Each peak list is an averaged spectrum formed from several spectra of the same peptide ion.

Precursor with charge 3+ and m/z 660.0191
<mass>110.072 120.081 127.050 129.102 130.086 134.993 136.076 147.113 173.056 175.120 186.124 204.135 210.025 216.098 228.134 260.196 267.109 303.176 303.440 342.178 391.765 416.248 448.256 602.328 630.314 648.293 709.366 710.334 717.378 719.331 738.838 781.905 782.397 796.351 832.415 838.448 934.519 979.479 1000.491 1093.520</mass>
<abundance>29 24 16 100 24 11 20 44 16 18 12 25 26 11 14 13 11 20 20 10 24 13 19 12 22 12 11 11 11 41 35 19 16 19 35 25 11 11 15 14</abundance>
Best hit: SSKLENVC(+57.02)YDIRGPVLK (probable, 90%)
Mods: carbamidomethylation on C8 | Chemical formula: C86H144N24O27S | Monoisotopic mass: 1977.0353 Da | Intensity explained: 37% | Cleavages seen: 6 of 16 | Source protein: Glutamate-pyruvate aminotransferase AlaA (alaA, P0A959) | Protein's organism: Escherichia coli | Order not fixed by the main ion series: S1-K3, N6-D10, I11-V15
Peak labels: 147.113 y_1, 260.196 y_2, 391.765 y_7++, 717.378 y_12++, 781.905 y_13++, 838.448 y_14++, 416.248 b_4, 129.102 y_1-H2O, 130.086 y_1-NH3, 136.076 imm. Y, 782.397 y_13++ M+1

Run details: Biological source: Escherichia coli. How were the ions fragmented? By HCD.